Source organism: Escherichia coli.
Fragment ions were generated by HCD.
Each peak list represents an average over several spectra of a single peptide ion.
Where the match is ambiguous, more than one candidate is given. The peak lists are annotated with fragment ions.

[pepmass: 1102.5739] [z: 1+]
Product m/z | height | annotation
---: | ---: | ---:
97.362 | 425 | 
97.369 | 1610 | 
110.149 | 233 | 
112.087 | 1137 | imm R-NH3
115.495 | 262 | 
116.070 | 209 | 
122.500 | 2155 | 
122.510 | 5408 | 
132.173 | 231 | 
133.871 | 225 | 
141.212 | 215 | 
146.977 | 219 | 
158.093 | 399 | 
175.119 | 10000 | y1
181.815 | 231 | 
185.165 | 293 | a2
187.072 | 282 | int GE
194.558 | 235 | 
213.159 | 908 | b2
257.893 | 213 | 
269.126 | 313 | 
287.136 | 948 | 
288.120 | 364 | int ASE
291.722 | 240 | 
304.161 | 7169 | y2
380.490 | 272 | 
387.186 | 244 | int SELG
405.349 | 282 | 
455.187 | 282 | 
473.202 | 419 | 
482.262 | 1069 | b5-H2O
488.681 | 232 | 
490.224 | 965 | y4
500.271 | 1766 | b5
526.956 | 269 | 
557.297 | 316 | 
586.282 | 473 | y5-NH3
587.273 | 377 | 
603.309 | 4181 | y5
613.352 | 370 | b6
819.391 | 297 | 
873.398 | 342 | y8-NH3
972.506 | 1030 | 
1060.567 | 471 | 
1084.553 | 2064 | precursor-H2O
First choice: VIASELGEER (prob. 99%)
PTMs: none
Chemical formula: C46H79N13O18
Matched intensity: 64%
Backbone bonds with an ion: 5 of 9
Species: Escherichia coli
Order not fixed by the main ion series: V1-I2, A3-E5, G7-E8